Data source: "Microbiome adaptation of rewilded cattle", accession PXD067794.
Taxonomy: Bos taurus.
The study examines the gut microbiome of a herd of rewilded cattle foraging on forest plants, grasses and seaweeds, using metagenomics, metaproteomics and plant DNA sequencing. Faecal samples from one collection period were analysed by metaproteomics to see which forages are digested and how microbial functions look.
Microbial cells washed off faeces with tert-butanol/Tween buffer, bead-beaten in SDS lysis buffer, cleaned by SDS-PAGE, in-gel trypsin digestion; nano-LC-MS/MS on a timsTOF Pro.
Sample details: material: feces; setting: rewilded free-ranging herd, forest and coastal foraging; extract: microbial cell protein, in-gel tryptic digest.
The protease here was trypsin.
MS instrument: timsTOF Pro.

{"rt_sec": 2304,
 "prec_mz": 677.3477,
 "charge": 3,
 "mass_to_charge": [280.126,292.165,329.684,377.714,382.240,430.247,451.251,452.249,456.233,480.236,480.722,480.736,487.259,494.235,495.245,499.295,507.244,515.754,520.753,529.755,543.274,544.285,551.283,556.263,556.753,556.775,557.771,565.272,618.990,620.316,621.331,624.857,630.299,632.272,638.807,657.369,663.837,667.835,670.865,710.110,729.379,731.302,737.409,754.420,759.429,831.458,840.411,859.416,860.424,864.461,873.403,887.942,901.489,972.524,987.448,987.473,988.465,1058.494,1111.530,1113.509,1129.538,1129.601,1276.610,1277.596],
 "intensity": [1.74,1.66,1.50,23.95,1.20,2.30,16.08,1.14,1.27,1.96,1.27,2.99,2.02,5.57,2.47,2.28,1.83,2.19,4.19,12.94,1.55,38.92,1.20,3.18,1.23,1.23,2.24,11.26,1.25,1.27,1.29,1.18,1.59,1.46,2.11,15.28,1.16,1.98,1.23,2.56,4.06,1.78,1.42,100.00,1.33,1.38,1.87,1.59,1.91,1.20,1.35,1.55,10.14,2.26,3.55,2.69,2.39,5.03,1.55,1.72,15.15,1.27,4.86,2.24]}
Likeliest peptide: KQLETEEQ[Deamidated]AAFPLGGASPR (0.95)
Modifications: deamidation on Q8
Molecular formula: C88H140N24O31
Precursor mass error: +4.7 ppm
Intensity explained: 81%
Bonds covered: 9 of 18
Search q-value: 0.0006
Annotated peaks: y8++ at 377.71, y4 at 430.25, y9++ at 451.25, y5 at 487.26, b8++ at 494.24, b9-H2O++ at 520.75, b9++ at 529.76, y6 at 544.29, b10-H2O++ at 556.26, b10-NH3++ at 556.75, b10++ at 565.27, b11-NH3++ at 630.30, b11++ at 638.81, y7 at 657.37, b6 at 729.38, y8 at 754.42, b7-H2O at 840.41, y9 at 901.49, y10 at 972.52, b8 at 987.47, b9 at 1058.49, b10-H2O at 1111.53, b10 at 1129.54, b11 at 1276.61